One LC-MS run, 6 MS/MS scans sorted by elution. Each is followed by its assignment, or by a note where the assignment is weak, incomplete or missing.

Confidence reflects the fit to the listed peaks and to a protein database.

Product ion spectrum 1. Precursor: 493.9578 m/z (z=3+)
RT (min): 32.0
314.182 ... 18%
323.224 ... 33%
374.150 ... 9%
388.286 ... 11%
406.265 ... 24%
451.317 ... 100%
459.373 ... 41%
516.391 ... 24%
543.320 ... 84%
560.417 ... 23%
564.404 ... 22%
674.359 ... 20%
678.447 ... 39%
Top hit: [TMTpro]-THMQNIK[TMTpro]
ID confidence: very likely, 95%
Assignments: 374.150 -> int MQN | 406.265 -> b1 | 451.317 -> y1 | 543.320 -> b2 | 564.404 -> y2 | 674.359 -> b3 | 678.447 -> y3

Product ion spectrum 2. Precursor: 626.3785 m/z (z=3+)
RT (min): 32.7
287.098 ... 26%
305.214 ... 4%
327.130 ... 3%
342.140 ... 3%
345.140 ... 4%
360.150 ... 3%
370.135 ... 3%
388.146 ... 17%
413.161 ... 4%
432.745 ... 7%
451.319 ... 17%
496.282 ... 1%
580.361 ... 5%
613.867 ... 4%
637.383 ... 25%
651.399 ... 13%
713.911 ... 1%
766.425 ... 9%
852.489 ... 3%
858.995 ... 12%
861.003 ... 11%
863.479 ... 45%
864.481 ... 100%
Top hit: [TMTpro]-VLNRARPDAEK[TMTpro]
ID confidence: very likely, 90%
Assignments: 305.214 -> tag ion | 451.319 -> y1 | 580.361 -> y2 | 613.867 -> b8²⁺ | 651.399 -> y3 | 713.911 -> b10²⁺ | 766.425 -> y4 | 863.479 -> y5

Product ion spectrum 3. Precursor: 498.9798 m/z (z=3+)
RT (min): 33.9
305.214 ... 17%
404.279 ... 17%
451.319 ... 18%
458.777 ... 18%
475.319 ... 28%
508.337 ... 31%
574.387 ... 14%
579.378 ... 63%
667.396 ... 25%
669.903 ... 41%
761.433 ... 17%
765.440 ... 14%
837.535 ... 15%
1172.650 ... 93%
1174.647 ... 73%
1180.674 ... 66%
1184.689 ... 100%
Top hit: [TMTpro]-VAVRADAGK[TMTpro]
ID confidence: near certain, 99%
Assignments: 305.214 -> tag ion | 404.279 -> b1 | 451.319 -> y1 | 458.777 -> b6²⁺ | 475.319 -> b2 | 508.337 -> y2 | 574.387 -> b3 | 579.378 -> y3 | 765.440 -> y5

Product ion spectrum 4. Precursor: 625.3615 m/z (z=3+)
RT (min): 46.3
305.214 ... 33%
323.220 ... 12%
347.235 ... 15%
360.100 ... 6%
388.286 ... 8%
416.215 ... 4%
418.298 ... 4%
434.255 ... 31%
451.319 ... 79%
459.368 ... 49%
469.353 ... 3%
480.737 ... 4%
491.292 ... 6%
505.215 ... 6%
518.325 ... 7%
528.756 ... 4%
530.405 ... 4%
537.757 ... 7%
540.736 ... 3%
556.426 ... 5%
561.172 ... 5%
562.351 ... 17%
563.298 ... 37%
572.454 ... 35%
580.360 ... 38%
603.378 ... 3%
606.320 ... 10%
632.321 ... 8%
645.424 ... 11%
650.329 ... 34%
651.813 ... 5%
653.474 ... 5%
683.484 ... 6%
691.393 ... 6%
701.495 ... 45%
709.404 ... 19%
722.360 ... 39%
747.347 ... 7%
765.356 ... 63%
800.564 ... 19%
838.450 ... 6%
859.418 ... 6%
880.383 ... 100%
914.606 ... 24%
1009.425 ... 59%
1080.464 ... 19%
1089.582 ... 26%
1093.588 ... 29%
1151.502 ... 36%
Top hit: none found

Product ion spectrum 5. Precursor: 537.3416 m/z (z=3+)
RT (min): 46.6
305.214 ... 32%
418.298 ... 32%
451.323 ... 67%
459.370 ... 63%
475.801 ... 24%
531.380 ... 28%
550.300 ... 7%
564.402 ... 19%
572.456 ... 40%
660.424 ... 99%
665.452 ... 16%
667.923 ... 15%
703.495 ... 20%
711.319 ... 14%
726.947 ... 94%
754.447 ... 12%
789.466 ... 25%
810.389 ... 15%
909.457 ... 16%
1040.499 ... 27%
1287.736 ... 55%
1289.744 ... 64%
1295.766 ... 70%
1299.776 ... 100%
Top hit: [TMTpro]-LLEERTLK[TMTpro]
ID confidence: near certain, 98%
Assignments: 305.214 -> tag ion | 418.298 -> b1 | 451.323 -> y1 | 475.801 -> y5²⁺ | 531.380 -> b2 | 564.402 -> y2 | 660.424 -> b3 | 665.452 -> y3 | 789.466 -> b4

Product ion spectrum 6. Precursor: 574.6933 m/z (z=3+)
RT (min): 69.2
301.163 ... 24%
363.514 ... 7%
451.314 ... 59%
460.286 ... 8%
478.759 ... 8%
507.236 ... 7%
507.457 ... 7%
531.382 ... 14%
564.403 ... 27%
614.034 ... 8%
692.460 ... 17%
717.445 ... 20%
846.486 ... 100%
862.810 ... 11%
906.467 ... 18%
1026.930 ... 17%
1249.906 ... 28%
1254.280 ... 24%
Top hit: [TMTpro]-LIGEELAQLK[TMTpro]
ID confidence: very likely, 95%
Assignments: 451.314 -> y1 | 531.382 -> b2 | 564.403 -> y2 | 692.460 -> y3 | 717.445 -> b4 | 846.486 -> b5

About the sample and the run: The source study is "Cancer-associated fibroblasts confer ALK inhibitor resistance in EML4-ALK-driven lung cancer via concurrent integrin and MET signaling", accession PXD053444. The sample originates from Homo sapiens. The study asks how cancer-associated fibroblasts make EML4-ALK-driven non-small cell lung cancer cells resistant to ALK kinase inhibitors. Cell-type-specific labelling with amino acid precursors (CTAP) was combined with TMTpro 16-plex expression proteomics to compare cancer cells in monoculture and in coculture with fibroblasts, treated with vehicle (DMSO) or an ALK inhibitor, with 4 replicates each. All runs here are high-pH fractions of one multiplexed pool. Recorded for this sample: run type: fraction series; extract: whole proteome (no phospho-enrichment); tmt channels: vehicle (DMSO) or ALK inhibitor (AL1), monoculture or coculture with fibroblasts, 4 replicates each; fraction: 18. Cleaved with trypsin. Mass spectrometer used: Q Exactive.